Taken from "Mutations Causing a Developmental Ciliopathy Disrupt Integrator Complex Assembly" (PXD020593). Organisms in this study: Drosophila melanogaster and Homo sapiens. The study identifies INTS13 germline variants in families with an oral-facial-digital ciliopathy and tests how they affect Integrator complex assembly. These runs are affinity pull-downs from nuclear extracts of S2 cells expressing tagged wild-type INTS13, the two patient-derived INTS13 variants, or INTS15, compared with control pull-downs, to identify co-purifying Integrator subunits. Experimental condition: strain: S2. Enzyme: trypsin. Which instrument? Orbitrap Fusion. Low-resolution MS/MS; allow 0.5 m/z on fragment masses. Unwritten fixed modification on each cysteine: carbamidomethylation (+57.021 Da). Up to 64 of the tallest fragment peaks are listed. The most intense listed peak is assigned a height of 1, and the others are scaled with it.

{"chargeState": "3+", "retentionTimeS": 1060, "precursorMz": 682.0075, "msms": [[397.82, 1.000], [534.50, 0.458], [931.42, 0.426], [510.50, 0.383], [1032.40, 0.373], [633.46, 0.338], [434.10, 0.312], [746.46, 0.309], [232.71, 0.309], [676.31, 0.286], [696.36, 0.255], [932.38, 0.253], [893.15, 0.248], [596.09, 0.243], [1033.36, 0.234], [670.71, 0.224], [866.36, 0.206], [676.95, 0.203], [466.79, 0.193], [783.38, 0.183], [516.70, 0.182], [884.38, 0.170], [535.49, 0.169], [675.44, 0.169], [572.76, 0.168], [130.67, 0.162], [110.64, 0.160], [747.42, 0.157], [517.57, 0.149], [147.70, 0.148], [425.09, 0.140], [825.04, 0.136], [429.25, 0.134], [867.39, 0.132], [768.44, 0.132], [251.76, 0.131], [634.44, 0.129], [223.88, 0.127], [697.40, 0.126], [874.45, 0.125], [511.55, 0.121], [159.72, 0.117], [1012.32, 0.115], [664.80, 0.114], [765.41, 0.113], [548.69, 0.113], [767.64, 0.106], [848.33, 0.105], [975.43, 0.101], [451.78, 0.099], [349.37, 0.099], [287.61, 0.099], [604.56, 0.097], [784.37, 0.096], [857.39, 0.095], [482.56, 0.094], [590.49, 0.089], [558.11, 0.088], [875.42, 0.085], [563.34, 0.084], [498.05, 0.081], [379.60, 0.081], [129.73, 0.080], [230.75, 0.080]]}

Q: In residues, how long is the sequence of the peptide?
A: 17 residues.

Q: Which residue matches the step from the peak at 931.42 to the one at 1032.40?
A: The gap amounts to 100.98; the matching residue is threonine (T) at residue mass 101.05.

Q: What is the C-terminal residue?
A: K (lysine).

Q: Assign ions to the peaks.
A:
534.50,y4
633.46,y5 +V
746.46,y6 +L
874.45,y7 +Q
931.42,y8 +G
1032.40,y9 +T
516.70,y9^2
893.15,y15^2
510.50,b4
696.36,b5 +W
783.38,b6 +S
884.38,b7 +T
1012.32,b8 +Q
765.41,b6-18
866.36,b7-18
676.31,parent-18^3
511.55,b4 iso1
535.49,y4 iso1
634.44,y5 iso1
697.40,b5 iso1
747.42,y6 iso1
784.37,b6 iso1
867.39,b7-18 iso1
875.42,y7 iso1
932.38,y8 iso1
1033.36,y9 iso1

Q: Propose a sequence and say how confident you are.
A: CVHIWSTQTGQLVHSYK - 99%

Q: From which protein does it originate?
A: F-box-like/WD repeat-containing protein ebi (ebi, Q95RJ9, Drosophila melanogaster), residues 650 to 666.

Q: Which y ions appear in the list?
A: y4, y5, y6, y7, y8, y9 and y15.

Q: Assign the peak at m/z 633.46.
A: That peak, m/z 633.46, is y5: the last 5 residues (VHSYK), charge 1+.

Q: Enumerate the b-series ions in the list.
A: b4, b5, b6, b7 and b8.